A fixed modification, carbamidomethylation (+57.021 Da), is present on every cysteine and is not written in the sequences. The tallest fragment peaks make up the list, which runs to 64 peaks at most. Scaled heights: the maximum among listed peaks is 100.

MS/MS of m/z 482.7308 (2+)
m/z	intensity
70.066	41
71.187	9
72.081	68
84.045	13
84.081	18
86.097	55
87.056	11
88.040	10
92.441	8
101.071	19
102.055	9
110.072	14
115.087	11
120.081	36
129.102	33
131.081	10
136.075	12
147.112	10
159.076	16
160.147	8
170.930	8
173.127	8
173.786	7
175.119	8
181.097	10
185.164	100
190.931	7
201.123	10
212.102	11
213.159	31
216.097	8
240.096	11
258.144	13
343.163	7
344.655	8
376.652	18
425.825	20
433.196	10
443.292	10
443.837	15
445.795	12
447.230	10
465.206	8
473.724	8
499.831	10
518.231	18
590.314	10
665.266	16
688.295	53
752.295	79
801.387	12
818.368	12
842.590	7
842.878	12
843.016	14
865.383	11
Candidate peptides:
- VLSM(+15.99)DNNR	0.98
Molecular formula: C37H65N13O15S
Calculated mass: 963.4444 Da
Backbone bonds with an ion: 5 of 7
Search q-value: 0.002
Observed mass: 963.447 Da
Residues whose order the peaks leave open: D5-N7
Marked peaks:
70.066	41	none
71.187	9	none
72.081	68	imm. V
84.045	13	none
84.081	18	none
86.097	55	imm. L/I
87.056	11	imm. N
88.040	10	imm. D
92.441	8	none
101.071	19	none
102.055	9	none
110.072	14	none
115.087	11	none
120.081	36	none
129.102	33	none
131.081	10	none
136.075	12	none
147.112	10	none
159.076	16	none
160.147	8	none
170.930	8	none
173.127	8	int(LS-CO)
173.786	7	none
175.119	8	y1
181.097	10	none
185.164	100	a2
190.931	7	none
201.123	10	int(LS)
212.102	11	none
213.159	31	b2
216.097	8	none
240.096	11	none
258.144	13	none
343.163	7	none
344.655	8	y6-CH4SO++
376.652	18	y6++
425.825	20	none
433.196	10	y7++
443.292	10	none
443.837	15	none
445.795	12	none
447.230	10	b4
465.206	8	none
473.724	8	prec-H2O++
499.831	10	none
518.231	18	y4
590.314	10	none
665.266	16	y5
688.295	53	none
752.295	79	y6
801.387	12	y7-CH4SO
818.368	12	none
842.590	7	none
842.878	12	none
843.016	14	none
865.383	11	y7

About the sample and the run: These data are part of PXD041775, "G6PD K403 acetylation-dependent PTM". Species: Homo sapiens. The study asks which posttranslational modifications of G6PD depend on acetylation of lysine 403. Site-specifically acetylated, Flag-tagged G6PD (acetyl-K403, or a control variant) was expressed in HEK293T cells by genetic code expansion, co-expressed with active Fyn kinase or catalytically inactive Fyn. It was then immunoprecipitated and analysed by LC-MS/MS for modification sites. Recorded for this sample: strain: HEK293T; material: immunoprecipitated Flag-tagged G6PD (gel band); extract: anti-Flag immunoprecipitation, in-gel tryptic digest. Protease used: trypsin. Instrument: Q Exactive; fragmentation: HCD.